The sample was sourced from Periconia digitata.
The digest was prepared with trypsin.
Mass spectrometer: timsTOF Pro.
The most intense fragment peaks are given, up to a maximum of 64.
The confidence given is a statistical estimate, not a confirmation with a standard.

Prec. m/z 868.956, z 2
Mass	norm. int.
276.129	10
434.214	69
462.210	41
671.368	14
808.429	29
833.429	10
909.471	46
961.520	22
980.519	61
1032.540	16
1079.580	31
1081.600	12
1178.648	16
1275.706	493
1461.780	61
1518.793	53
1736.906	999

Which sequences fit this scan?
AFGWPVVATHGIADAPK
Est. probability: 99%
Alternatives: none in contention

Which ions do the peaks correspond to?
276.13 b3
434.21 a4
462.21 b4
671.37 y7
808.43 y8
833.43 y16++
909.47 y9
980.52 y10
1079.58 y11
1178.65 y12
1275.71 y13
1461.78 y14
1518.79 y15
1736.91 parent